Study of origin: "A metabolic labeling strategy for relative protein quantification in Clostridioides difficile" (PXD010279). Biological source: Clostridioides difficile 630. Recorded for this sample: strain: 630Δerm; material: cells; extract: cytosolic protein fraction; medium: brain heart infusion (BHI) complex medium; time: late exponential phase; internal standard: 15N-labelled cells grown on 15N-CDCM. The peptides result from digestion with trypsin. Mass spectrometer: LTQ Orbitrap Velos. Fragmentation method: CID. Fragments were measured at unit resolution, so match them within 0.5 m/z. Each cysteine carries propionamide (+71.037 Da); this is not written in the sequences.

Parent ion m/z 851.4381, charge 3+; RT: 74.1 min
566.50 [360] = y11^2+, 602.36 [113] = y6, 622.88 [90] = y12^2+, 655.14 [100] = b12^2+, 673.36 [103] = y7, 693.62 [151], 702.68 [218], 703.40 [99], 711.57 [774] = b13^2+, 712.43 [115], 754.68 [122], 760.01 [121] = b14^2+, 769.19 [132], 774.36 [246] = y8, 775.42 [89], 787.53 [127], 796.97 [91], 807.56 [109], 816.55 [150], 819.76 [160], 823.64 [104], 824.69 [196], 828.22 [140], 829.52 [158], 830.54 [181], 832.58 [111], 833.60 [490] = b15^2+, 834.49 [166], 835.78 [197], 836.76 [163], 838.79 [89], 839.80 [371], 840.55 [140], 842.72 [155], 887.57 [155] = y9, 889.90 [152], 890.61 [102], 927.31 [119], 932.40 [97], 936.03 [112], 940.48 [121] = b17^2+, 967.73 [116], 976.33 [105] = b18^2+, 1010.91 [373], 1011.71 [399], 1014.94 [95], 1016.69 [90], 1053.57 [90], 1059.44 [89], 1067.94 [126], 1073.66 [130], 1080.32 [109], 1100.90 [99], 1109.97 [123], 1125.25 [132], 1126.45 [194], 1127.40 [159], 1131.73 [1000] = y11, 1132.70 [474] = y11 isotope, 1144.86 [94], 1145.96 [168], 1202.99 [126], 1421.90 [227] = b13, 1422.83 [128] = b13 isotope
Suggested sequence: KELSSTM[Oxidation]SSNINLPFITATAEGPK
Confidence in the match: probable, 90%
Close rivals: n/a
Mods: oxidation on M7
Elemental formula: C110H182N28O39S
Theoretical neutral mass: 2551.2840 Da
Error: +3.3 ppm
Share of listed intensity explained: 40%
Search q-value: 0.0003
From protein: Chaperone protein DnaK (dnaK, Q182E8)
Observed mass: 2551.292 Da